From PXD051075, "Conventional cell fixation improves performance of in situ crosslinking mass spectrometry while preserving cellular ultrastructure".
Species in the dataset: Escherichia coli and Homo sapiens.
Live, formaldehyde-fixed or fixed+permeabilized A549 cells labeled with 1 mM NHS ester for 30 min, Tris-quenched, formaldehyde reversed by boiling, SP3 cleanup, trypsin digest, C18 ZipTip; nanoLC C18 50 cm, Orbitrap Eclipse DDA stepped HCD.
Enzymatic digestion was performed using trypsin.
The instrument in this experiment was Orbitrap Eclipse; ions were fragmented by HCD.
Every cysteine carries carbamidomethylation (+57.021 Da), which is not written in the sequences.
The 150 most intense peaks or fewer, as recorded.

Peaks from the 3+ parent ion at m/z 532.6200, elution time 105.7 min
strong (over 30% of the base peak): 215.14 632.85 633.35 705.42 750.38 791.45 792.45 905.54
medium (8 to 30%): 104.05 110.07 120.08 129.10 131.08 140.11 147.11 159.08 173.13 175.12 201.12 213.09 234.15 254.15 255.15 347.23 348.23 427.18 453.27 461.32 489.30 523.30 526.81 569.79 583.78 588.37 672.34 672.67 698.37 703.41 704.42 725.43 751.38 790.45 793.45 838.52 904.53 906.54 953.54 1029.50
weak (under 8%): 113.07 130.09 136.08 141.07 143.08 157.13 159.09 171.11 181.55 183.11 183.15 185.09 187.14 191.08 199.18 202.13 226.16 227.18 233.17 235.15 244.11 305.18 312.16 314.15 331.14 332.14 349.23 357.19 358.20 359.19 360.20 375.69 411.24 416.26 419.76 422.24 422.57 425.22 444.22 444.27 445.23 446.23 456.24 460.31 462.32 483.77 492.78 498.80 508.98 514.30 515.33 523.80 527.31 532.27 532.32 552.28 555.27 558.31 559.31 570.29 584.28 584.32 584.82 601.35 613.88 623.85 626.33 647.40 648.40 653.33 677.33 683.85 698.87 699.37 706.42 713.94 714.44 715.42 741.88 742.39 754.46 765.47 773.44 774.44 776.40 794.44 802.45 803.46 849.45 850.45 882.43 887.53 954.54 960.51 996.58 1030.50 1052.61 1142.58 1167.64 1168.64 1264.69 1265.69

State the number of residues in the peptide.
The peptide has 14 residues.

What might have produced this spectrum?
ISMPDVDLHVK(prop)GTK
Match probability: 0.90

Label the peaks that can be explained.
147.11 y1, 305.18 y3, 489.30 y4, 588.37 y5, 725.43 y6, 838.52 y7, 419.76 y7 2+, 953.54 y8, 1052.61 y9, 526.81 y9 2+, 1167.64 y10, 584.32 y10 2+, 1264.69 y11, 632.85 y11 2+, 422.24 y11 3+, 698.37 y12 2+, 741.88 y13 2+, 201.12 b2, 129.10 y1-H2O, 130.09 y1-NH3, 623.85 y11-H2O 2+, 183.11 b2-H2O, 314.15 b3-H2O, 173.13 a2, 312.16 int PDV, 427.18 int PDVD, 104.05 imm. M, 110.07 imm. H, 202.13 b2 13C, 422.57 y11 3+ 13C, 527.31 y9 2+ 13C, 584.82 y10 2+ 13C, 633.35 y11 2+ 13C, 698.87 y12 2+ 13C, 699.37 y12 2+ 13C2, 742.39 y13 2+ 13C, 954.54 y8 13C, 1168.64 y10 13C, 1265.69 y11 13C